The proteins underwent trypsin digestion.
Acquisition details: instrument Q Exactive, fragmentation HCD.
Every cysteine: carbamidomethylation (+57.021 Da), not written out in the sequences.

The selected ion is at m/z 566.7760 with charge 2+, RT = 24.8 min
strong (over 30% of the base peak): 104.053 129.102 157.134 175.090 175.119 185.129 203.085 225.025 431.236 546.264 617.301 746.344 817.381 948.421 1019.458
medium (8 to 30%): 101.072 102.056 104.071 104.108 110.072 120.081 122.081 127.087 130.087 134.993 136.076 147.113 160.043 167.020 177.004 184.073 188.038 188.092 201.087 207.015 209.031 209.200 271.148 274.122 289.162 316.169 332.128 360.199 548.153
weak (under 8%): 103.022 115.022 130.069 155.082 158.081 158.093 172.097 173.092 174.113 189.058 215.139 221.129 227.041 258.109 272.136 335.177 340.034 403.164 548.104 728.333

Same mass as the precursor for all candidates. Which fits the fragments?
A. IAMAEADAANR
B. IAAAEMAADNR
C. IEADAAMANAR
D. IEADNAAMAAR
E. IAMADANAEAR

A (IAMAEADAANR).

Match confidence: 99%
Peak annotations:
175.119  y1
289.162  y2
360.199  y3
431.236  y4
546.264  y5
617.301  y6
746.344  y7
817.381  y8
948.421  y9
1019.458  y10
185.129  b2
316.169  b3
158.093  y1-NH3
272.136  y2-NH3
728.333  y7-H2O
157.134  a2
173.092  internal AE-CO
175.090  internal AM-CO
201.087  internal AE
203.085  internal AM
258.109  internal ADA
274.122  internal AMA
332.128  internal MAE
403.164  internal AMAE
102.056  imm E
104.053  imm M